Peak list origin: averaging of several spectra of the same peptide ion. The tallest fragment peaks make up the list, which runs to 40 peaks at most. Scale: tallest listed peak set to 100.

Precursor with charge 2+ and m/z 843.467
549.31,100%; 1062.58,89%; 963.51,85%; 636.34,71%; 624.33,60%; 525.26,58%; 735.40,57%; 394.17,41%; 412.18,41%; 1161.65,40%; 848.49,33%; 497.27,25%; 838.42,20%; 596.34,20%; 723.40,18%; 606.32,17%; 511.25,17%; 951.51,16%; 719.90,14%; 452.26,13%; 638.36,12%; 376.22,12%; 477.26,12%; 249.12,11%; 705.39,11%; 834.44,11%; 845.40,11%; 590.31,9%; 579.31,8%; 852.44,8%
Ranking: {"FTYLVVDIVSPPHAK": "99%"}
Modified residues: none
Matched intensity: 92%
Bonds covered: 10 of 14
Labelled peaks:
249.12  b2
376.22  int. YLV
394.17  b3-H2O
412.18  b3
452.26  y4
477.26  int. TYLV
497.27  a4
525.26  b4
549.31  y5
596.34  a5
606.32  b5-H2O
624.33  b5
636.34  y6
705.39  b6-H2O
723.40  b6
735.40  y7
834.44  precursor-H2O²⁺
838.42  b7
848.49  y8
951.51  b8
963.51  y9
1062.58  y10
1161.65  y11

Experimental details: Sample from Zea mays. Peptide fragmentation: CID.